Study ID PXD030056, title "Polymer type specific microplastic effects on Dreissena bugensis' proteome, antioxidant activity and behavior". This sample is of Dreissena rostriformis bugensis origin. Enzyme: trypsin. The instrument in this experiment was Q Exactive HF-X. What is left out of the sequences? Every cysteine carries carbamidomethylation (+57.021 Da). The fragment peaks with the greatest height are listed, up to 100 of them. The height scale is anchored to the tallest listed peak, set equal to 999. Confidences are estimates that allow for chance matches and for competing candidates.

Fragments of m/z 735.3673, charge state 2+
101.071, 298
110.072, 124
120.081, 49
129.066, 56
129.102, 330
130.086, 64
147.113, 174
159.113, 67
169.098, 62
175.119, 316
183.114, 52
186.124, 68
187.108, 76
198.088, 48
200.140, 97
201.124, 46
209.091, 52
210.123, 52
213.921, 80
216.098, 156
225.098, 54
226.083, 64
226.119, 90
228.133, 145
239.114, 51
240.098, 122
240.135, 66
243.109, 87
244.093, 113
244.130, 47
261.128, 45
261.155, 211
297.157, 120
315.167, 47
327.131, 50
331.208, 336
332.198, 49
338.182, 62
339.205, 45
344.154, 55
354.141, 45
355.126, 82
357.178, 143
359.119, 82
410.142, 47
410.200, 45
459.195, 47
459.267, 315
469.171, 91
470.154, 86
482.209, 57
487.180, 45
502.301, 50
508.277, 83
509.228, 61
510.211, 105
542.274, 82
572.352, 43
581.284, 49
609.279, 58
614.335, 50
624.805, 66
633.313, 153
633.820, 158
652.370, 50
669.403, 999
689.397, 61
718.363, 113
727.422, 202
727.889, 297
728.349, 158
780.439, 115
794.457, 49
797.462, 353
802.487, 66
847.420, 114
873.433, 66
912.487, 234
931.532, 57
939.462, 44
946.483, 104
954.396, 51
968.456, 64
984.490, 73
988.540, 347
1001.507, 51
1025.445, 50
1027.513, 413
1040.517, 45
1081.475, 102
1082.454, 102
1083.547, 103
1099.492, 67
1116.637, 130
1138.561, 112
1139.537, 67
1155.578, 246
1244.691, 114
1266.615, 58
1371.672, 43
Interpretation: VSQQDDQPIQGVR, 0.99
Calculated mass: 1468.7270 Da
Precursor error: -4.7 ppm
Matched intensity: 41%
Bond coverage: 10 of 12
Neutral mass: 1468.720 Da
Annotated peaks:
- imm Q, 101.071
- a2, 159.113
- b2-18, 169.098
- y1, 175.119
- b2, 187.108
- b3-18, 297.157
- b3, 315.167
- y3, 331.208
- int. QPI, 339.205
- int. SQQ, 344.154
- int. QDD, 359.119
- y4, 459.267
- int. QQDD, 487.180
- y5, 572.352
- y11-18(2+), 633.313
- y11-18(2+) 13C, 633.820
- y6, 669.403
- y7-17, 780.439
- y7, 797.462
- y8, 912.487
- y9, 1027.513
- b10, 1139.537
- y10, 1155.578
- y11-17, 1266.615